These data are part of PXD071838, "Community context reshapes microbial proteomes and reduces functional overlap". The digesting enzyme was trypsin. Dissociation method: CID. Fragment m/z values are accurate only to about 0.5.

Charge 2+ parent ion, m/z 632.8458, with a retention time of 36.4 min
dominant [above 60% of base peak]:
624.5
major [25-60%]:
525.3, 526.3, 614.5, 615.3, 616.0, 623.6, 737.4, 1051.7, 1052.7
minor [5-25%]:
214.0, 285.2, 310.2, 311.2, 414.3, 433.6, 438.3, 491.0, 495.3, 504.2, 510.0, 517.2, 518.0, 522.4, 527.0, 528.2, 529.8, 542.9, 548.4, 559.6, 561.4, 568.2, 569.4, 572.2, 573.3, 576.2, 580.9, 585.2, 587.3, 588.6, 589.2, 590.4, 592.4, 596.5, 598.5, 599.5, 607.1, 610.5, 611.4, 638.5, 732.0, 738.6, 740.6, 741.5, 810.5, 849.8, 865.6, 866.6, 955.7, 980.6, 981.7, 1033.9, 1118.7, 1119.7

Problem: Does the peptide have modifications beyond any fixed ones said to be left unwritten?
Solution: No, nothing to report.

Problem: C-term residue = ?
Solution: Lysine, i.e. K.

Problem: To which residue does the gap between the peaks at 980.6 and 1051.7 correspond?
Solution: The residue matching the gap of 71.1 is alanine (A), residue mass 71.0.

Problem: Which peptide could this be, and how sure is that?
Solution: NVADKVISQYK (confident)

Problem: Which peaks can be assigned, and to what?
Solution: {"y9": 1051.7, "y9(2+)": 526.3, "y4": 525.3, "y9 13C": 1052.7, "y6": 737.4, "y8": 980.6, "y7": 865.6, "y6 13C": 738.6, "y7(2+)": 433.6, "y2": 310.2, "y8(2+)": 491.0, "b5": 528.2, "y8 13C": 981.7, "b7": 740.6, "y3": 438.3, "y5": 638.5, "b10": 1118.7, "b9": 955.7, "b2": 214.0, "y7 13C": 866.6, "b3": 285.2, "b8-NH3": 810.5}